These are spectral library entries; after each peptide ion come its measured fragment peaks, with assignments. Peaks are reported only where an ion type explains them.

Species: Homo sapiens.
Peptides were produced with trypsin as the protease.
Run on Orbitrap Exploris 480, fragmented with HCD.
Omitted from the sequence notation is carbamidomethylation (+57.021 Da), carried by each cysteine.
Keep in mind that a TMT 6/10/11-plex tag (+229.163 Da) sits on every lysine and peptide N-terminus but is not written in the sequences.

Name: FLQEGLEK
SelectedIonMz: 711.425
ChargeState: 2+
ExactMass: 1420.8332
mass_to_charge: [230.170, 376.276, 120.081, 377.233, 675.425, 804.457, 490.323, 618.388, 505.321, 349.246, 1046.589, 1045.616, 932.522, 917.523, 747.426, 915.506, 702.903]
h: [100.0, 35.7, 30.8, 14.3, 11.3, 11.0, 10.1, 9.8, 8.5, 7.7, 7.4, 7.0, 7.0, 6.0, 5.9, 3.4, 3.3]
label: ["whole tag", "y1+", "immonium F", "b1+", "y4+", "b5+", "b2+", "b3+", "y2+", "a1+", "b7+", "y7+", "y6+", "b6+", "b4+", "y6-NH3+", "parent-NH3++"]
How sure: near certain

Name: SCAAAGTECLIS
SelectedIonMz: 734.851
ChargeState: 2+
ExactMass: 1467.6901
mass_to_charge: [619.307, 690.343, 977.455, 747.365, 1137.486, 133.043, 848.412, 548.270, 1109.493, 830.403, 230.170, 246.126, 949.455, 959.442, 477.233, 591.311, 820.419, 219.134, 199.180, 274.122, 1222.571, 1250.576, 662.353, 520.277, 159.076, 141.066, 290.082, 231.097, 213.087, 227.176]
h: [100.0, 89.4, 78.9, 69.5, 54.7, 47.3, 42.1, 33.6, 28.3, 22.5, 19.4, 16.3, 14.4, 13.2, 12.6, 10.6, 9.3, 9.0, 8.9, 7.9, 7.3, 7.0, 6.9, 6.6, 6.4, 5.5, 4.9, 4.3, 3.4, 3.3]
label: ["b4+", "b5+", "b8+", "b6+", "b9+", "immonium C(cam)", "b7+", "b3+", "a9+", "b7-H2O+", "whole tag", "internal CL-CO", "a8+", "b8-H2O+", "b2+", "a4+", "a7+", "y2+", "internal LI-CO", "internal CL", "a10+", "b10+", "a5+", "a3+", "internal GT", "internal GT-H2O", "internal EC", "internal TE", "internal TE-H2O", "internal LI"]
How sure: near certain

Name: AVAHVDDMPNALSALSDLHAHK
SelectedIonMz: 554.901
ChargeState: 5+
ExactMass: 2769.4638
mass_to_charge: [469.250, 534.770, 513.334, 654.366, 640.318, 584.373, 376.276, 110.071, 212.103, 518.791, 675.836, 230.170, 575.333, 471.313, 721.432, 1068.535, 304.689, 361.219, 937.496, 610.850, 608.373, 411.737, 417.761, 283.140, 209.104, 475.274, 822.459, 645.360, 707.446, 184.108, 159.076, 400.280, 354.224, 272.161, 316.152, 702.398, 201.123]
h: [100.0, 38.1, 32.3, 30.6, 30.5, 29.8, 25.6, 22.9, 16.5, 16.3, 14.6, 14.4, 13.5, 12.9, 12.5, 11.8, 11.1, 9.6, 9.4, 9.0, 8.9, 8.9, 8.7, 8.0, 4.3, 4.0, 3.9, 3.9, 3.8, 3.8, 3.4, 3.3, 3.2, 3.0, 2.8, 2.7, 2.6]
label: ["b7++", "b8++", "y2+", "y10++", "b10++", "y3+", "y1+", "immonium H", "internal PN", "y7++", "b11++", "whole tag", "y8++", "b3+", "y4+", "b8+", "b4++", "y4++", "b7+", "y9++", "b4+", "b6++", "y5++", "internal PNA", "internal AH", "y6++", "b6+", "y10-H2O++", "b5+", "internal PN-CO", "internal SA", "b2+", "b5++", "internal ALS", "internal LSD", "y11-NH3++", "internal LS"]
How sure: near certain